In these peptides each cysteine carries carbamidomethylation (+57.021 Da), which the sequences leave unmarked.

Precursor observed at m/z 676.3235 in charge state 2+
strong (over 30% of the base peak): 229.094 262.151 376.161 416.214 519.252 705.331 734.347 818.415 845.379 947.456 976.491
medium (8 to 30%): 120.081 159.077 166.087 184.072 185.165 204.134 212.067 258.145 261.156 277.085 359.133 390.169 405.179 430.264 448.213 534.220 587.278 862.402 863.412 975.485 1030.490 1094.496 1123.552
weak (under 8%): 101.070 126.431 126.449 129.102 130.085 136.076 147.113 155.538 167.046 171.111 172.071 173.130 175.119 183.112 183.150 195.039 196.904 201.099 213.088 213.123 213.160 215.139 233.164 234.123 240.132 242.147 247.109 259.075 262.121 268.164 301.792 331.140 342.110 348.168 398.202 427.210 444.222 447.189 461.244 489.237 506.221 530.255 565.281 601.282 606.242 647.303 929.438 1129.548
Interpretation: SAVM(ox)EIWAADSR
Estimated confidence: highly likely, 90%
Modifications: oxidation on M4
Chemical formula: C57H90N16O20S
Matched intensity: 38%
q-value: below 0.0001
Protein's organism: Sordaria macrospora
Neutral mass: 1350.632 Da
Order not fixed by the main ion series: S1-A2, A9-D10
Annotated peaks: 159.08 -> b2 | 175.12 -> y1 | 240.13 -> b3-H2O | 258.15 -> b3 | 262.15 -> y2 | 390.17 -> M(ox)EI internal | 405.18 -> b4 | 447.19 -> AVM(ox)E internal | 448.21 -> y4 | 489.24 -> VM(ox)EI internal | 519.25 -> y5 | 534.22 -> b5 | 647.30 -> b6 | 705.33 -> y6 | 818.42 -> y7 | 929.44 -> y8-H2O | 947.46 -> y8 | 1030.49 -> y9-CH4SO | 1094.50 -> y9

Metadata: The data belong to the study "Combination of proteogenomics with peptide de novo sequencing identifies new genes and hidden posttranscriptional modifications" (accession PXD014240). Sample: Sordaria macrospora. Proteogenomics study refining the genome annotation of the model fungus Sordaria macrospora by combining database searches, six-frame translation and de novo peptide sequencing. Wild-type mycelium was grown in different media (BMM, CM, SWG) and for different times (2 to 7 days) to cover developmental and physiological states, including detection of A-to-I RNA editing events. Sample conditions: strain: R19027 (wild type); genotype: wild type; genome: PRJNA391581; material: mycelium; time: 7 days; medium: BMM liquid medium; method: trypsin digestion, pH 8. Cleavage enzyme: trypsin.